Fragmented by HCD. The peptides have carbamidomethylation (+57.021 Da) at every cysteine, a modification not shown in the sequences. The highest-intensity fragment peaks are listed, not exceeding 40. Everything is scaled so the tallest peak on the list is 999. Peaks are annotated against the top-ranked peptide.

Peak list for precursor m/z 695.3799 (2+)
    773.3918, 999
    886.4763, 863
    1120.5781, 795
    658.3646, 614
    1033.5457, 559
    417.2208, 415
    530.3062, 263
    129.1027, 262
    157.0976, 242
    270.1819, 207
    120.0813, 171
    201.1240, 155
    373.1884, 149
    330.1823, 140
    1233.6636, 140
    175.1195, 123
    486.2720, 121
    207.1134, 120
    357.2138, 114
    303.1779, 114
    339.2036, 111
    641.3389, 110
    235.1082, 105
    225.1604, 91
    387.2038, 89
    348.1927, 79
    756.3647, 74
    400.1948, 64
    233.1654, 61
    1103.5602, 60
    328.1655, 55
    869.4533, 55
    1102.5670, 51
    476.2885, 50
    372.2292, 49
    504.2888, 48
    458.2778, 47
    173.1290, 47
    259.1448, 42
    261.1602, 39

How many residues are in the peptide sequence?
Length: 12 residues.

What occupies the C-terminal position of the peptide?
Arginine [R].

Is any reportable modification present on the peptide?
None to report.

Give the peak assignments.
m/z 175.1195: y1
m/z 303.1779: y2
m/z 417.2208: y3
m/z 530.3062: y4
m/z 658.3646: y5
m/z 773.3918: y6
m/z 387.2038: y6^2+
m/z 886.4763: y7
m/z 1033.5457: y8
m/z 1120.5781: y9
m/z 1233.6636: y10
m/z 157.0976: b2
m/z 270.1819: b3
m/z 357.2138: b4
m/z 400.1948: y3-NH3
m/z 641.3389: y5-NH3
m/z 756.3647: y6-NH3
m/z 869.4533: y7-NH3
m/z 1102.5670: y9-H2O
m/z 1103.5602: y9-NH3
m/z 339.2036: b4-H2O
m/z 486.2720: b5-H2O
m/z 129.1027: a2
m/z 173.1290: internal-LS-CO
m/z 201.1240: internal-LS
m/z 207.1134: internal-SF-CO
m/z 233.1654: internal-FL-CO
m/z 235.1082: internal-SF
m/z 261.1602: internal-FL
m/z 330.1823: internal-LSF-H2O
m/z 348.1927: internal-LSF
m/z 120.0813: imm. F

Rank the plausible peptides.
GVLSFLDQINQR [very strong, 99%]

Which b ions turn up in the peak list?
b2, b3 and b4.

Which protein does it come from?
Tyrosine-protein phosphatase non-receptor type 6 (PTPN6, P29350), residues 428 to 439.